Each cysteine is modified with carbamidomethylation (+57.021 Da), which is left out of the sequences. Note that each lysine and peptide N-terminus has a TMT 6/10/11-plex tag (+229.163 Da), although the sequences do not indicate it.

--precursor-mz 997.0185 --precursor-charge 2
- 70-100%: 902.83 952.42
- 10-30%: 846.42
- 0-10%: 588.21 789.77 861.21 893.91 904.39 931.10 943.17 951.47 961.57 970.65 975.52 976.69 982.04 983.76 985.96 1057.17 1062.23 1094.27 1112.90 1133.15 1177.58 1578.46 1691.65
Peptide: NMITGTSQADCAVLIVA (prob. 90%)
Modified residues: only the fixed ones
Chemical formula: C81[13C]4H146N21[15N]O28S2
Error: +0.1 ppm
Share of listed intensity explained: 2%
Precursor neutral mass: 1992.022 Da
Termini: one end was not made by the enzyme
Order not shown by the fragments: N1-V13, I15-A17
Peak annotations: 1578.46 [b_13]; 1691.65 [b_14]

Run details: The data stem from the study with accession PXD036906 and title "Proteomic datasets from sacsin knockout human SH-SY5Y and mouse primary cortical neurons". Biological source: Mus musculus. Protease: trypsin. Tandem mass spectra were obtained by CID. Low-resolution MS/MS; allow 0.5 m/z on fragment masses.